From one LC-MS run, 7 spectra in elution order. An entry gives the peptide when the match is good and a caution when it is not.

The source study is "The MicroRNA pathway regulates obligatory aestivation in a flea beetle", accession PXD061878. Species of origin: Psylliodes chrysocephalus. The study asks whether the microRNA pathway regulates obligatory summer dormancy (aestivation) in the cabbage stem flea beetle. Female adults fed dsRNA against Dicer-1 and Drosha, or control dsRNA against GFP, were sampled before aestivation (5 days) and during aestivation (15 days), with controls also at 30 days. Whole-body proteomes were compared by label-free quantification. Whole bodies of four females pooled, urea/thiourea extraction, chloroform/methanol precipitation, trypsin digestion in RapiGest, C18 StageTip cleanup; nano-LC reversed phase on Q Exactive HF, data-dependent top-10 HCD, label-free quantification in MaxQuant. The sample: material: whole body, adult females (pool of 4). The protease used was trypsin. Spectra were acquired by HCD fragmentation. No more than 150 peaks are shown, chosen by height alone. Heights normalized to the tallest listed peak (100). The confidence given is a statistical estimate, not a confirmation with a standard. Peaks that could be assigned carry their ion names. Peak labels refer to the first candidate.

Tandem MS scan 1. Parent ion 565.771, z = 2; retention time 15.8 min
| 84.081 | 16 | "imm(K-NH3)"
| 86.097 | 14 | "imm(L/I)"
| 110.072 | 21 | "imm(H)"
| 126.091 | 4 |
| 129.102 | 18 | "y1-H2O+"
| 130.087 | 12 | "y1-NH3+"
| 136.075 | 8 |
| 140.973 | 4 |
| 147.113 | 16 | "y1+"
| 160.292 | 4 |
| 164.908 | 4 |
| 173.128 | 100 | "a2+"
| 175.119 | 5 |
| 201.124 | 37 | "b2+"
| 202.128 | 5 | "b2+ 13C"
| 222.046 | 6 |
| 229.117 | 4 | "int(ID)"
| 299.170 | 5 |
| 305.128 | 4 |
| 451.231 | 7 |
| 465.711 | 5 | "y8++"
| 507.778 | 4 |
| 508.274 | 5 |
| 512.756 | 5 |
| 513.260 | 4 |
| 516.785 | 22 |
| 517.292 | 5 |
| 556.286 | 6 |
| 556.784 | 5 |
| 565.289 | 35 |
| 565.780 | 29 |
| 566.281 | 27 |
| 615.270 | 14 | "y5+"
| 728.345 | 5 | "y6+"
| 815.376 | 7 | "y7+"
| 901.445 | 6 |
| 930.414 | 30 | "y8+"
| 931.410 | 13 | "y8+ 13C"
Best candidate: SIDSLSDHEK (fairly confident)
Formula: C46H75N13O20 | Calculated monoisotopic mass: 1129.5251 Da | Intensity explained: 61% | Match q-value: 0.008 | Order not shown by the fragments: S1-I2, S6-E9

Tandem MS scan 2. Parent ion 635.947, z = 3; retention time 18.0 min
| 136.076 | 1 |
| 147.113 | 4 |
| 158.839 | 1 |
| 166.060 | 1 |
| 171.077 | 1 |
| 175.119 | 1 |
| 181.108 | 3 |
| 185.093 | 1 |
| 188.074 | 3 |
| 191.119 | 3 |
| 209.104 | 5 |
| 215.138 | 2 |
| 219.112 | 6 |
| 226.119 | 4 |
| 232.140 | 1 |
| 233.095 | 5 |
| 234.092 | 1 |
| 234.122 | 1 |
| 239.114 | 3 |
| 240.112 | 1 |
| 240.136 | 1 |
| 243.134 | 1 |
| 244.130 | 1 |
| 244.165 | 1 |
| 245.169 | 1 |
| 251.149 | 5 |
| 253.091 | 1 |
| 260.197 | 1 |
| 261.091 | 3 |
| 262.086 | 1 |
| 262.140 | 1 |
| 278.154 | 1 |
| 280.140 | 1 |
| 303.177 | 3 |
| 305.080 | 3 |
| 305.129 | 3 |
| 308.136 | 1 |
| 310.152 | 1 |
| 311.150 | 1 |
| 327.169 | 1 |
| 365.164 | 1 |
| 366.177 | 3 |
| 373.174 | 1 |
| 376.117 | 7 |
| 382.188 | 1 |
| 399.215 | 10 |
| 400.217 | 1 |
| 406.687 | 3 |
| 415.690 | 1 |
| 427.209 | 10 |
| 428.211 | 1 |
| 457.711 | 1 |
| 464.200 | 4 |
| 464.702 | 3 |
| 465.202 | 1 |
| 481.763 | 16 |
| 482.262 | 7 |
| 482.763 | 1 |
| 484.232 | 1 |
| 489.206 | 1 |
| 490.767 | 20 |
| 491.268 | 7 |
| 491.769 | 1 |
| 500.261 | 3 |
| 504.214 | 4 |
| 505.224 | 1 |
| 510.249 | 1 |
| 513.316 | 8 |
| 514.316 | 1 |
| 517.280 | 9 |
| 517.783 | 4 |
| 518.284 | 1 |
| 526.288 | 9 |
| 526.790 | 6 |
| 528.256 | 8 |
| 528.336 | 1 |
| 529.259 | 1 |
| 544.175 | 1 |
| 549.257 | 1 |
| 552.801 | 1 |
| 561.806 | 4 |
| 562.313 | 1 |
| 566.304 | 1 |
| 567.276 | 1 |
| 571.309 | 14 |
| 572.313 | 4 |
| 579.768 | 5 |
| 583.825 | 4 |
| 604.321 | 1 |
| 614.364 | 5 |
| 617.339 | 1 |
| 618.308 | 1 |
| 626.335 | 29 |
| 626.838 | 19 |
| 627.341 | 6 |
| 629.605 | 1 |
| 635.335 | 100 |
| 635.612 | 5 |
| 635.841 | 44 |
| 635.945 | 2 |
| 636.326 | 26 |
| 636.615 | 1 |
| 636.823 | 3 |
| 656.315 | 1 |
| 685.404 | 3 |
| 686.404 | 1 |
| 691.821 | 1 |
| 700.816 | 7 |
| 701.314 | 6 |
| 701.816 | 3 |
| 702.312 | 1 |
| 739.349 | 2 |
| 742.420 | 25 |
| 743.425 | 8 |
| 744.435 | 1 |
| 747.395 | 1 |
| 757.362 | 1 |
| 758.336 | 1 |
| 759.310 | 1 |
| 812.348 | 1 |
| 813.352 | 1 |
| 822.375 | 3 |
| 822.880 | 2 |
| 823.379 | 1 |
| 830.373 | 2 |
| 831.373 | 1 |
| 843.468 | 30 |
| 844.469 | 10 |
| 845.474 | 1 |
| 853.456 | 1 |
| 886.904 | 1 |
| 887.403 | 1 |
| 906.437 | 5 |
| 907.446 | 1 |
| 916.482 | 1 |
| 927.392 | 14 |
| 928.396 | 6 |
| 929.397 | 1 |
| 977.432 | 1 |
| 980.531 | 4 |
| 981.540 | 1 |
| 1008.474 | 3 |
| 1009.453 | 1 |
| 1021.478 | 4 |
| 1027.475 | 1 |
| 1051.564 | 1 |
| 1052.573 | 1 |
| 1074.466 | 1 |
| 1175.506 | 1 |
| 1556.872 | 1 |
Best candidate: none found

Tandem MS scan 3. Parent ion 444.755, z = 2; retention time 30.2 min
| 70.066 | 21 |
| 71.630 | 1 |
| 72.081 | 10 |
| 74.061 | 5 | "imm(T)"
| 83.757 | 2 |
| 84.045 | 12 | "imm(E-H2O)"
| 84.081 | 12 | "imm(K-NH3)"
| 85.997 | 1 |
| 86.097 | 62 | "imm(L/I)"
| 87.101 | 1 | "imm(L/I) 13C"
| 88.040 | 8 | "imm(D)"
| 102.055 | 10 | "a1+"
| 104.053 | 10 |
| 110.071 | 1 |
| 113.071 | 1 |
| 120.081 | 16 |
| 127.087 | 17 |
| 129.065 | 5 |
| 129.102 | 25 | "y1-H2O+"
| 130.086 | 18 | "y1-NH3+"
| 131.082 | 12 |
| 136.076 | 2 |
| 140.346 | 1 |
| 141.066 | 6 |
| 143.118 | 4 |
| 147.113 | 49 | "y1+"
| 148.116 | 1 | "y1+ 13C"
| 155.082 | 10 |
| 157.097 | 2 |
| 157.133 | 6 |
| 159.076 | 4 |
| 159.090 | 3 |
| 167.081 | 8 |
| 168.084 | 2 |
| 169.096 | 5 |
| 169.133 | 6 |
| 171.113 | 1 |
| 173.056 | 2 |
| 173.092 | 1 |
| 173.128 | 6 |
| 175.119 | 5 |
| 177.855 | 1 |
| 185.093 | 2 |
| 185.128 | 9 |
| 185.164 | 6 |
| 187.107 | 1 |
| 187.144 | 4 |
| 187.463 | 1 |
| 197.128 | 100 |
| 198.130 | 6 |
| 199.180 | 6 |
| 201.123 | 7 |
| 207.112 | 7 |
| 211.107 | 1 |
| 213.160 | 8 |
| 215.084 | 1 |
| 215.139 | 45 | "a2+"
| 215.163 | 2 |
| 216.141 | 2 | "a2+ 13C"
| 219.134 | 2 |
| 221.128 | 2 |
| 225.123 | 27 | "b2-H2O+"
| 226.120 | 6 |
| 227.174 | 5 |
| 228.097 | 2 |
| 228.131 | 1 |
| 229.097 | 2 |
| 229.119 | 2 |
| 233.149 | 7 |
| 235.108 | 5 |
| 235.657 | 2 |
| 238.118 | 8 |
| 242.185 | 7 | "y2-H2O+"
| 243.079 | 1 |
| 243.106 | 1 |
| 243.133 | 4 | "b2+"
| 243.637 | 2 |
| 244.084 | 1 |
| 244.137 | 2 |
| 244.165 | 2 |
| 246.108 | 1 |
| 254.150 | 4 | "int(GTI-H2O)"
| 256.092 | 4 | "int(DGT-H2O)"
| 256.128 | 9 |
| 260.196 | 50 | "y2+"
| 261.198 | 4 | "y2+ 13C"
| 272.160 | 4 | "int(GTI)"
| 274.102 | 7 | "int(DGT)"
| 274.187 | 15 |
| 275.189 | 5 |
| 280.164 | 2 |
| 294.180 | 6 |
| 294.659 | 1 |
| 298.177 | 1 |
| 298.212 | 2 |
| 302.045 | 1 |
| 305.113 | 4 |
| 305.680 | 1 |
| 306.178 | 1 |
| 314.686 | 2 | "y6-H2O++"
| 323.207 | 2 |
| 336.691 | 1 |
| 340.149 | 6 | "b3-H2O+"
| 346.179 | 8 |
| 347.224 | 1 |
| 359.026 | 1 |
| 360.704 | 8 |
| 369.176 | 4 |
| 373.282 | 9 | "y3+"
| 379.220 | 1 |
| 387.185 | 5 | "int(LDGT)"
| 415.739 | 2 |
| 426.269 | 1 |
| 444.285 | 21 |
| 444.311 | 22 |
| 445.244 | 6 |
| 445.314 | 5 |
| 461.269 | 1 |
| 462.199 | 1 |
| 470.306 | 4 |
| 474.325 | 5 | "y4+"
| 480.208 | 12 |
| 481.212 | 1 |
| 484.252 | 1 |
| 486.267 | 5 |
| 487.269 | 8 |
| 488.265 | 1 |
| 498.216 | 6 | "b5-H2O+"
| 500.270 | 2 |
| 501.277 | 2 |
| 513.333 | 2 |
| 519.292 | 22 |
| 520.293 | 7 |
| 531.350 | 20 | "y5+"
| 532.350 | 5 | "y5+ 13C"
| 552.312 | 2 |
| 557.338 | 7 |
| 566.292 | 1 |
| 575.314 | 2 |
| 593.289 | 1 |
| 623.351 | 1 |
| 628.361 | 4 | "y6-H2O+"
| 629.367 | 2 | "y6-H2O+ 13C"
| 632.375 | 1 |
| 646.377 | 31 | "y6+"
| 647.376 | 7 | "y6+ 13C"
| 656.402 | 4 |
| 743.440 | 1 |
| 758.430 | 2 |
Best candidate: ELDGTILK (fairly confident)
Formula: C39H69N9O14 | Calculated monoisotopic mass: 887.4964 Da | Intensity explained: 43% | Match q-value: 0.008 | Order not shown by the fragments: E1-L2

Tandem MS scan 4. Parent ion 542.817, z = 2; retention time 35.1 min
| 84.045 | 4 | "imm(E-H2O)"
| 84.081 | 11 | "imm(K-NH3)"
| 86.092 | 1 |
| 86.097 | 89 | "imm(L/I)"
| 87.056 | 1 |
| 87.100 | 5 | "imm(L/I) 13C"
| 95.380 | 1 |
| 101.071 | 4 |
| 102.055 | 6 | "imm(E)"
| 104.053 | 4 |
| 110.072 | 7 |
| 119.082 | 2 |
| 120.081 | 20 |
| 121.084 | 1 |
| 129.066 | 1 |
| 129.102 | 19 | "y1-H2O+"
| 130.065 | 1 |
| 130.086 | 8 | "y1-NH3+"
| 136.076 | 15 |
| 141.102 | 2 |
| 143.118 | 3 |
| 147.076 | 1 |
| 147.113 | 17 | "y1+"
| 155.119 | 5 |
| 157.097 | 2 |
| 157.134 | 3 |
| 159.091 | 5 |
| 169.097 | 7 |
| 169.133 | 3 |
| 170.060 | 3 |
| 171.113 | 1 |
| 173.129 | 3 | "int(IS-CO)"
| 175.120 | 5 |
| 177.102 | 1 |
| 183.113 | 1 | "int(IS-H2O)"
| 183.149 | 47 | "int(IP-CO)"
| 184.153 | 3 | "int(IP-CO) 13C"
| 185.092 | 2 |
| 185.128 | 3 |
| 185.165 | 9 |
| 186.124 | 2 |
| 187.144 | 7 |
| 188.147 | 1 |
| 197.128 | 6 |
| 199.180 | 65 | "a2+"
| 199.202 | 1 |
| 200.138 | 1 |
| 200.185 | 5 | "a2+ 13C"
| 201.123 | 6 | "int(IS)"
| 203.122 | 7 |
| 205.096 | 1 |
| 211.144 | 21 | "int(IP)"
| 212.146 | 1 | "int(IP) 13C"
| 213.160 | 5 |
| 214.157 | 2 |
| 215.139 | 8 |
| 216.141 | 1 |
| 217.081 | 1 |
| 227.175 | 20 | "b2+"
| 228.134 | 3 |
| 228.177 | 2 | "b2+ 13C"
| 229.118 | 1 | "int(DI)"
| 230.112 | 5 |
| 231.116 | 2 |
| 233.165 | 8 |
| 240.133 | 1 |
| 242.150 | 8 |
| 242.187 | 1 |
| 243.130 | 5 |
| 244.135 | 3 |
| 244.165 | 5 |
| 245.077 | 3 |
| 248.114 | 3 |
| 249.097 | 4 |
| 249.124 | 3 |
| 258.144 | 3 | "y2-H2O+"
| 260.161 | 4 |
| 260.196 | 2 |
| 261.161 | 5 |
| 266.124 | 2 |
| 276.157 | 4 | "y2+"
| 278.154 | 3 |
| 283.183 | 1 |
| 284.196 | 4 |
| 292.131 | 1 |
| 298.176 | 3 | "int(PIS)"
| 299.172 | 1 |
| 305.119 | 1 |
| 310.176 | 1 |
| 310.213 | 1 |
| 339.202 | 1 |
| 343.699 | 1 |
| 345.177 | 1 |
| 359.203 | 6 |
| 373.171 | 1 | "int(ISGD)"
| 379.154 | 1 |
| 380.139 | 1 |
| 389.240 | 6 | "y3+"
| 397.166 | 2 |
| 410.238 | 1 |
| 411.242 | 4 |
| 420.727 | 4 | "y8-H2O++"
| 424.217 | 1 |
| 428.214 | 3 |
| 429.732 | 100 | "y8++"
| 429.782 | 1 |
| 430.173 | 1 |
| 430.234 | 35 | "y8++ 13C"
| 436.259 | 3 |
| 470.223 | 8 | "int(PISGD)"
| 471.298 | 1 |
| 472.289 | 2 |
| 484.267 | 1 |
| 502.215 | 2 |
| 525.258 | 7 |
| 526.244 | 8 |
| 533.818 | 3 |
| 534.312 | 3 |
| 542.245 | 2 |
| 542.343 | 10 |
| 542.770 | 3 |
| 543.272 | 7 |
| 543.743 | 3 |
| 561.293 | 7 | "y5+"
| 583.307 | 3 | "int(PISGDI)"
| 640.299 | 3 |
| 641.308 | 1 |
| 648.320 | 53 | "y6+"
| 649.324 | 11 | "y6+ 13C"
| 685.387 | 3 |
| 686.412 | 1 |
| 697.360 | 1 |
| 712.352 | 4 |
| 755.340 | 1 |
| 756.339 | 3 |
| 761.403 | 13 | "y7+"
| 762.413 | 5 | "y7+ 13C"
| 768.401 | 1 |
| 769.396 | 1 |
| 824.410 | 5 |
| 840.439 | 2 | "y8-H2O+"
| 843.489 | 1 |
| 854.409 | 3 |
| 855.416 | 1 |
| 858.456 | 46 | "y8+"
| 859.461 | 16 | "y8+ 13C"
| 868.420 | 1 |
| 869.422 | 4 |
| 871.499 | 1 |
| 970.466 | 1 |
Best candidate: IIPISGDIEK (fairly confident)
Formula: C49H85N11O16 | Calculated monoisotopic mass: 1083.6176 Da | Intensity explained: 65% | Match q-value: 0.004 | Order not shown by the fragments: G6-D7

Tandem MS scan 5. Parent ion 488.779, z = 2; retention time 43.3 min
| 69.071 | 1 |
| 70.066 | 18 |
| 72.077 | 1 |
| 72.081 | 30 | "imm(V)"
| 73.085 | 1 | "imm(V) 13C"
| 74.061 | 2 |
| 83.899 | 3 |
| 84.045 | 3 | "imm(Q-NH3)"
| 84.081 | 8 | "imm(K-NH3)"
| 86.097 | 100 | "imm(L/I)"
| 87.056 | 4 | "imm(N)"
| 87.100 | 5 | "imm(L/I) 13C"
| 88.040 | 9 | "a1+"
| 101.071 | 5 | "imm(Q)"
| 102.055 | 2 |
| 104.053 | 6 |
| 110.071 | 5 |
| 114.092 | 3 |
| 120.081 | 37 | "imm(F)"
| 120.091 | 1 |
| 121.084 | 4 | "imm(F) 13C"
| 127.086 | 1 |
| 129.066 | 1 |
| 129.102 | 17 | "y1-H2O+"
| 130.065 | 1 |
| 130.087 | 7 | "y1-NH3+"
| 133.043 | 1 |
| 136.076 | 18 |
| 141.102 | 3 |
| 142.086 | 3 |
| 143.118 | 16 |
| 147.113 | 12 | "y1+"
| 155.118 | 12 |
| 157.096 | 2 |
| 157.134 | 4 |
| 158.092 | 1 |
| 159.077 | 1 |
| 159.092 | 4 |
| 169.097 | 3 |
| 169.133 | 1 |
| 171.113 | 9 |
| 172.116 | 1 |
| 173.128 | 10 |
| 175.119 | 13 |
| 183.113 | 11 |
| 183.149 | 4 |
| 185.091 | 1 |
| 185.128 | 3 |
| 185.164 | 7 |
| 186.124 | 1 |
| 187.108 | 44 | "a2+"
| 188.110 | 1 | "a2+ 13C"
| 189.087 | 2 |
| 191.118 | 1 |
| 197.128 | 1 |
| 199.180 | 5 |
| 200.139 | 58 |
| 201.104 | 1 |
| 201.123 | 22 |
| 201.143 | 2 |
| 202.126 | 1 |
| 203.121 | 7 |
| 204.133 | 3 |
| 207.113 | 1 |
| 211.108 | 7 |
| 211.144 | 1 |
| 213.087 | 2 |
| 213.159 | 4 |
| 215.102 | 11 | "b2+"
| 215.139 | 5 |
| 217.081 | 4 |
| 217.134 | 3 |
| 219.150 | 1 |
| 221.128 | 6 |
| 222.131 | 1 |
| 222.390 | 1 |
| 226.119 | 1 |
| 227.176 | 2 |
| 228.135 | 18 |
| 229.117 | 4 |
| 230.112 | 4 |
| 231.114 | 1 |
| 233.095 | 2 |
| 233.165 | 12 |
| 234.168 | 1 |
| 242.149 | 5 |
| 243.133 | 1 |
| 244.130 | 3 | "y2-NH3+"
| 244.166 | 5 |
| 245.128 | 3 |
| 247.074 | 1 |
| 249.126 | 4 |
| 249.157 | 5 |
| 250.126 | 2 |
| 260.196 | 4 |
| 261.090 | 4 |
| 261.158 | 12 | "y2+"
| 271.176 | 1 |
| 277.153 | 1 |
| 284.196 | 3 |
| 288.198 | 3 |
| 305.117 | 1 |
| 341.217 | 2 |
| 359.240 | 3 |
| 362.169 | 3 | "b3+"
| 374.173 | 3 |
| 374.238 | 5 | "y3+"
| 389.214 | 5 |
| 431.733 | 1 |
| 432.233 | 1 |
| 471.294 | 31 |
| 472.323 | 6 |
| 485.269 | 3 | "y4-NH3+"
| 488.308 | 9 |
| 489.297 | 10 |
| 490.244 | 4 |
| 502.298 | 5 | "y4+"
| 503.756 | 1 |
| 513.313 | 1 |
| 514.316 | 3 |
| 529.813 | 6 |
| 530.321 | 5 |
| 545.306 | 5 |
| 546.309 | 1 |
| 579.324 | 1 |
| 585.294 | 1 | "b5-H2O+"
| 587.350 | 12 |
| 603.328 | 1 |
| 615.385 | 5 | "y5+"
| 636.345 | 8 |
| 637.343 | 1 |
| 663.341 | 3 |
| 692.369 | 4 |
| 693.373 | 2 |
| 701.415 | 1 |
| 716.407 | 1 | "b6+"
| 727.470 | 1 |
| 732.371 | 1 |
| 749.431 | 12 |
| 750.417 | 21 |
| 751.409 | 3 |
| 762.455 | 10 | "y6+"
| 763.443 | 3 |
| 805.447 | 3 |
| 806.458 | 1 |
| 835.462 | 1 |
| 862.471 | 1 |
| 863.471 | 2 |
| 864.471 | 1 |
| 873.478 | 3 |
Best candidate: DVFLQINK (fairly confident)
Formula: C45H73N11O13 | Calculated monoisotopic mass: 975.5389 Da | Intensity explained: 37% | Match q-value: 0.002 | Order not shown by the fragments: D1-V2

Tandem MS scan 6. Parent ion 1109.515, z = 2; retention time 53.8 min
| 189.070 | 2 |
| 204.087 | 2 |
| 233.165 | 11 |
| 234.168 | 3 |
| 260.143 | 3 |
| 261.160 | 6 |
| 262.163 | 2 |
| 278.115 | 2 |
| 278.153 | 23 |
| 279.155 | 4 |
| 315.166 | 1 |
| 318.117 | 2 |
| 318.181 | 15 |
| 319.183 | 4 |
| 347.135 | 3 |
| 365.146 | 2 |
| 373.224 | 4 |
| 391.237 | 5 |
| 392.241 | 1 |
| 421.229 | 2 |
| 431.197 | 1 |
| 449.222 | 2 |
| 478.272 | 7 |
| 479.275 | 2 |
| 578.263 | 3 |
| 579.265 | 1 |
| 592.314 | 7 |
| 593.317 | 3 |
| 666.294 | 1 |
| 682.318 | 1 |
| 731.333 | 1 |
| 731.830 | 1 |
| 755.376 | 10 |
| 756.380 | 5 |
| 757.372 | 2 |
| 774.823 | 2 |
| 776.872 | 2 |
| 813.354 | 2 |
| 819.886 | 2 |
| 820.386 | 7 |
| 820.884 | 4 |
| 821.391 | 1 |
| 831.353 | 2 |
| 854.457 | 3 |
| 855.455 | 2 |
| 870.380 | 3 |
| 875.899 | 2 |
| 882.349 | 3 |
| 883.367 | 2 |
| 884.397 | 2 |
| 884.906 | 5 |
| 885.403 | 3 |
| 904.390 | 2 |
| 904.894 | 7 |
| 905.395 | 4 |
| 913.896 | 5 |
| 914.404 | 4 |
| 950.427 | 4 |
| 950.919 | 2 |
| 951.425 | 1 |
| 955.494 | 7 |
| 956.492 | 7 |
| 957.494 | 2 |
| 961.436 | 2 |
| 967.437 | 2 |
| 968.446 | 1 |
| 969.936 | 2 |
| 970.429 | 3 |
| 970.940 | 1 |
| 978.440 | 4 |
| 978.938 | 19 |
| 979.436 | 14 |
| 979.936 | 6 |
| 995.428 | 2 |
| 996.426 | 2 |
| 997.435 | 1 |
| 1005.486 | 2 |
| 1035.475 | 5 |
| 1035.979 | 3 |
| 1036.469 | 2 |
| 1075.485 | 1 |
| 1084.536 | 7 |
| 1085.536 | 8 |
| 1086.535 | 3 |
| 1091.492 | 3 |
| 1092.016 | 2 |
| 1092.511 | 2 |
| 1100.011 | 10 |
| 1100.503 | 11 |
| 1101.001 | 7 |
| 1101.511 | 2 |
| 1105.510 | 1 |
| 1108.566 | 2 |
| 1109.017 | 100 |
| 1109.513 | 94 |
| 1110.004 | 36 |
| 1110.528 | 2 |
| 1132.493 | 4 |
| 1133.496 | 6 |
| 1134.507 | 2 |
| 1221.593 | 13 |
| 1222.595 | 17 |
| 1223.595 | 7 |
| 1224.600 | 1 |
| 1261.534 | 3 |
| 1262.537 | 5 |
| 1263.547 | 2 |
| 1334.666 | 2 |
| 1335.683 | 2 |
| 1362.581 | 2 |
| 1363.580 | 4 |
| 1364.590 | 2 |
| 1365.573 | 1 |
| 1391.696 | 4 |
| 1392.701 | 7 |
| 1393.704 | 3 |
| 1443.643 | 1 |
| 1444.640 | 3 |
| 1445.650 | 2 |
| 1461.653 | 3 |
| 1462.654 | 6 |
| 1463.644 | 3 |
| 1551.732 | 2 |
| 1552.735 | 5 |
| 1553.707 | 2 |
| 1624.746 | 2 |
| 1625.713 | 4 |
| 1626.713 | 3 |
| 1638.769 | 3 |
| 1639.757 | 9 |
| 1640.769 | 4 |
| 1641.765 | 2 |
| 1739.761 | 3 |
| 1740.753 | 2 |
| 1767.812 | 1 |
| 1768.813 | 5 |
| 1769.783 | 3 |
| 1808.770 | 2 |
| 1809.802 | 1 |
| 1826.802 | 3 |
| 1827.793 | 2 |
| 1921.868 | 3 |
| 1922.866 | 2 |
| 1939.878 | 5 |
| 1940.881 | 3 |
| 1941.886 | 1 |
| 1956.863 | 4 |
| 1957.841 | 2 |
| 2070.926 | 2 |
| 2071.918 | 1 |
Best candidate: unidentified

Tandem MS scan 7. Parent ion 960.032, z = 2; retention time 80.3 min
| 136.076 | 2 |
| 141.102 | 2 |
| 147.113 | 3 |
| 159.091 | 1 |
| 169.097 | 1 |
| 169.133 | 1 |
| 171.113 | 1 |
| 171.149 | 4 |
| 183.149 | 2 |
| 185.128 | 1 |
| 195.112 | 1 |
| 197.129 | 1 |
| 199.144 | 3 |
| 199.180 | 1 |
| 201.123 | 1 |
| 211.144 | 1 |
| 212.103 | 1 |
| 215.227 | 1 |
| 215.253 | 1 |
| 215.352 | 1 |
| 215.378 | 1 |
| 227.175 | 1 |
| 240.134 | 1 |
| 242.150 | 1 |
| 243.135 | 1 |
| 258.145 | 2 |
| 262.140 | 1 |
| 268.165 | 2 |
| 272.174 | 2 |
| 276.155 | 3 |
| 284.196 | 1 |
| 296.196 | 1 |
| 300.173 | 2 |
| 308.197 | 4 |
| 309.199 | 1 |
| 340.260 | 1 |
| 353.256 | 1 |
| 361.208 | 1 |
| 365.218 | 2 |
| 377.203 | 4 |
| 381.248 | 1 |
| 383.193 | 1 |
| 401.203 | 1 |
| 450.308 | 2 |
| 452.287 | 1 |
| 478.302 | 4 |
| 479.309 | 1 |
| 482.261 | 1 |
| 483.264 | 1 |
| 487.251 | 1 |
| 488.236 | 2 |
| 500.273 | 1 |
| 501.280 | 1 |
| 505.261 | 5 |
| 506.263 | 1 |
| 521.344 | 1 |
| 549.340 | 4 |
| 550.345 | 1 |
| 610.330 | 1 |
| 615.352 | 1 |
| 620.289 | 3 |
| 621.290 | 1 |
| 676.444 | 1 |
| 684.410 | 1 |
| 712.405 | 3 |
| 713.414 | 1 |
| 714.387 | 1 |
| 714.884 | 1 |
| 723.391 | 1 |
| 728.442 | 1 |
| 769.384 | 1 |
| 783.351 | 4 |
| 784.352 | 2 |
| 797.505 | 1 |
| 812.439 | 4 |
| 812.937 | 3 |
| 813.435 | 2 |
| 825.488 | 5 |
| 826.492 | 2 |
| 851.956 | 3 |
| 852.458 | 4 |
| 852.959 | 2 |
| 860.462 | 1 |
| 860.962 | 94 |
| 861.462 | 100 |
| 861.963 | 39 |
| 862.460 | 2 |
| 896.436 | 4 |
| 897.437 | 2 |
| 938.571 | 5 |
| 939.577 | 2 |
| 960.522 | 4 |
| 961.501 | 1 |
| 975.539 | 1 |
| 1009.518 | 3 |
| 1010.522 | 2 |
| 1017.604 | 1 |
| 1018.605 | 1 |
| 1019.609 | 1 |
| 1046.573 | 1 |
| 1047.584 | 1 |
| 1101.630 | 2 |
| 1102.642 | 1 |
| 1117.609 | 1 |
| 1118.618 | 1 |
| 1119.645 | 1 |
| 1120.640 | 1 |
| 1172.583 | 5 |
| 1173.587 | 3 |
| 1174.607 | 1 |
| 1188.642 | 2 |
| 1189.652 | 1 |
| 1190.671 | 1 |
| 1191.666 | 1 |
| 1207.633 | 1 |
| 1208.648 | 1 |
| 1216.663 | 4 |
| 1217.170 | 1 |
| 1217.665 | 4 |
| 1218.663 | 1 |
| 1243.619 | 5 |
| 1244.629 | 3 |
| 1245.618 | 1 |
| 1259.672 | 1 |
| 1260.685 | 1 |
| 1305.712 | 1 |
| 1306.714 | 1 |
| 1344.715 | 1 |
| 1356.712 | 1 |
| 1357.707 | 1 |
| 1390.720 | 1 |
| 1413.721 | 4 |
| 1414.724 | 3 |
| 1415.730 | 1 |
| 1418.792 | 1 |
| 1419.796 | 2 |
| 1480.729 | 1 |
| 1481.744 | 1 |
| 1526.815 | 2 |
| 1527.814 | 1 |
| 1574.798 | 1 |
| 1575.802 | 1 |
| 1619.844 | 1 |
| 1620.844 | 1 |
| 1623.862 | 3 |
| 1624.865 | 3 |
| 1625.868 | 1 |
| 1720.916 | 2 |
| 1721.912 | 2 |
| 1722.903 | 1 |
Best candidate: unknown
Several fragments fit a peptide of similar m/z: IWAGTMAAAATSLEALVDK [z=2] - y1+ 147.113, y2+ 262.140, b2+ 300.173, y3+ 361.208, y9+ 975.539, y10+ 1046.573, y11+ 1117.609, y12+ 1188.642, y14+ 1390.720